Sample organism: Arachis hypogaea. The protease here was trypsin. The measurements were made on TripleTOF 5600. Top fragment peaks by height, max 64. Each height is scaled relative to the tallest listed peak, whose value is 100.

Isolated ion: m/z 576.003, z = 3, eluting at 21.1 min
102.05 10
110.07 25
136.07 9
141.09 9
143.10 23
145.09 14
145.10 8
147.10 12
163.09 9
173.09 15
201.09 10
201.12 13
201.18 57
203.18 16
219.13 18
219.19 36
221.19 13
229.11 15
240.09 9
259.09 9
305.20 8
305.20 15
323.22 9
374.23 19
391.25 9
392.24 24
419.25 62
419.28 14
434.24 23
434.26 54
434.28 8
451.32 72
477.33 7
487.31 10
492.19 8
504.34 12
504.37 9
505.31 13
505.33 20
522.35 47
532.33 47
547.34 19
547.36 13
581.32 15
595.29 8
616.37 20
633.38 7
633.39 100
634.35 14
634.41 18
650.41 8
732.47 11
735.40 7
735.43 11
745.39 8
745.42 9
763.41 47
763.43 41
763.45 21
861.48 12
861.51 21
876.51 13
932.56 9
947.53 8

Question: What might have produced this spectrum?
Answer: [iTRAQ8plex]-ELSEIAEQAK[iTRAQ8plex]
Estimated confidence: confident

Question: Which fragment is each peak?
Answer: y1 = 451.32, y2 = 522.35, y3 = 650.41, b1 = 434.26, b2 = 547.34, b4 = 763.41, b5 = 876.51, b6 = 947.53, y2-NH3 = 505.33, y3-NH3 = 633.39, y8-H2O++ = 581.32, b3-H2O = 616.37, b4-H2O = 745.42

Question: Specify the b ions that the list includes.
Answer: b1, b2, b4, b5 and b6.